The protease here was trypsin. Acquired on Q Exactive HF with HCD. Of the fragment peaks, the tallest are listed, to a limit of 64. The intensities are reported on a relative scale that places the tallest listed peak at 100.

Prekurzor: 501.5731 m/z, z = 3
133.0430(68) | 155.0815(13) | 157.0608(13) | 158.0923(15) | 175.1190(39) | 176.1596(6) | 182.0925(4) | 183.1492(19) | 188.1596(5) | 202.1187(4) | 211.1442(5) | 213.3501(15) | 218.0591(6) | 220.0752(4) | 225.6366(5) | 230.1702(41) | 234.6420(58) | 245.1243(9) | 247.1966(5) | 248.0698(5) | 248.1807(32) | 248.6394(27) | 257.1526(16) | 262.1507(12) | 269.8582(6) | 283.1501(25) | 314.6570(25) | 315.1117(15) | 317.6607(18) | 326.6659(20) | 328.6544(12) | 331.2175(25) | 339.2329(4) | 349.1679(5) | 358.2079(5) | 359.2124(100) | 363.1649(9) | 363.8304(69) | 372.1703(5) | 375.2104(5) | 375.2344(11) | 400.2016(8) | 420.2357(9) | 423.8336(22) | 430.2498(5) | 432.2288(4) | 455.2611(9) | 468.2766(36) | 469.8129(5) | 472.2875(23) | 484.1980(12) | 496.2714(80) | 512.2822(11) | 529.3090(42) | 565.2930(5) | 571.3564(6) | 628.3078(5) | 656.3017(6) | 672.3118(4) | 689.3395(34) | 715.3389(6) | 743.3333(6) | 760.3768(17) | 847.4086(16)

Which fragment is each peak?
133.0430: C(cam) immonium, 155.0815: int. GP, 158.0923: y(1)-NH3+, 175.1190: y(1)+, 183.1492: int. PL-CO, 211.1442: int. PL, 218.0591: int. C[Carbamidomethyl]G, 220.0752: int. C[Carbamidomethyl]S-CO, 230.1702: intact tag, 245.1243: y(2)-NH3+, 248.0698: int. C[Carbamidomethyl]S, 248.6394: b(2)++, 262.1507: y(2)+, 315.1117: int. C[Carbamidomethyl]GP, 328.6544: b(3)++, 331.2175: a(1)+, 358.2079: y(3)-NH3+, 359.2124: b(1)+, 363.1649: b(4)-H2O++, 372.1703: b(4)++, 375.2344: y(3)+, 455.2611: y(4)-NH3+, 468.2766: a(2)+, 472.2875: y(4)+, 496.2714: b(2)+, 512.2822: y(5)-NH3+, 529.3090: y(5)+, 628.3078: a(3)+, 656.3017: b(3)+, 672.3118: y(6)-NH3+, 689.3395: y(6)+, 715.3389: a(4)+, 743.3333: b(4)+, 760.3768: y(7)+, 847.4086: y(8)+

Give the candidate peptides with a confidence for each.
{"[TMT6plex]-EHC[Carbamidomethyl]SAC[Carbamidomethyl]GPLSR": "99%"}

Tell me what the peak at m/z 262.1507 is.
The signal at m/z 262.1507 corresponds to y(2)+, namely the last 2 residues (SR), charge 1+.

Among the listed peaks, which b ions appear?
b1, b2, b3 and b4.